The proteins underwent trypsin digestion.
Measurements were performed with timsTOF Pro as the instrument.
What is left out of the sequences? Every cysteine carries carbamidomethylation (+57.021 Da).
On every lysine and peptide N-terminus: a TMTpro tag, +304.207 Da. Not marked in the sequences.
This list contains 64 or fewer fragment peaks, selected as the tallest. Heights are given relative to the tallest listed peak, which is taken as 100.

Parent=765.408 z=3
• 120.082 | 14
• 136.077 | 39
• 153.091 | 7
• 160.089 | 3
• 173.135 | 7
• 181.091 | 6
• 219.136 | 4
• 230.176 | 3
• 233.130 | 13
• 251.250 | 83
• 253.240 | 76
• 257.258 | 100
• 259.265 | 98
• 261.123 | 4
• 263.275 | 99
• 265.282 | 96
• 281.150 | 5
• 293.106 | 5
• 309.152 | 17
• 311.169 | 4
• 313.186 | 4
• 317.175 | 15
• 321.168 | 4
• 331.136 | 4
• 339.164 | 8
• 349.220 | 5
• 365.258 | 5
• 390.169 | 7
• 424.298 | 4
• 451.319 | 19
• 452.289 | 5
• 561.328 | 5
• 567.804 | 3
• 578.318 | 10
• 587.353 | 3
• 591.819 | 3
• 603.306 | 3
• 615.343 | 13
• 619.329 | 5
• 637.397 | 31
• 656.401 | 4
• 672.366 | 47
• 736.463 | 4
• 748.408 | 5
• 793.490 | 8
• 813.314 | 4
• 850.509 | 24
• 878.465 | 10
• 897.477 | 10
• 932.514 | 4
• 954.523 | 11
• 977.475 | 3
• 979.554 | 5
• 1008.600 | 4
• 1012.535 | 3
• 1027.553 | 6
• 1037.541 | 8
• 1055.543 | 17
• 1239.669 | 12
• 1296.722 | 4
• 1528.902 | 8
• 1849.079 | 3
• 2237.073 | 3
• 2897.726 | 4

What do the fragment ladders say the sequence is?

The neutral mass is 2293.202 Da for the 3+ precursor at m/z 765.408.

y ladder from the C-terminus, baseline water + proton = 19.018:
y1 451.319: +432.301 = K(+304.21)
y2 637.397: +186.078 = W
y3 736.463: +99.066 = V
y4 793.490: +57.027 = G
y5 850.509: +57.019 = G
y6 979.554: +129.045 = E
y8 1239.669: +260.115 = maybe L/I + M(+15.99), or P + Y; order not shown
MH+ - last y ion: 1054.54 = a stretch of undetermined residues

The b series is read from the N-terminus and starts from a proton (1.007):
b1 452.289: +451.282 = F with the terminal +304.21
b2 615.343: +163.054 = Y
b3 672.366: +57.023 = G
b5 897.477: +225.111 = maybe P + Q; order not shown
b7 1055.543: +158.066 = maybe A + S, or G + T; order not shown

Combined: FYG[225.111 Da][158.066 Da][260.115 Da]EGGVWK. These steps give only the mass of each gap.

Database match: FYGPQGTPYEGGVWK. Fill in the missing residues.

PQ weighs 225.111, for the gap of 225.111.
GT weighs 158.069, for the gap of 158.066.
PY weighs 260.116, for the gap of 260.115.
Peptide mass: 2293.203 Da (calculated).

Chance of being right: 99%
Peaks accounted for: 451.32: y1, 637.40: y2, 736.46: y3, 793.49: y4, 850.51: y5, 979.55: y6, 1239.67: y8, 452.29: b1, 615.34: b2, 672.37: b3, 897.48: b5, 1055.54: b7, 1037.54: b7-H2O, 587.35: a2, 1027.55: a7, 120.08: imm. F, 136.08: imm. Y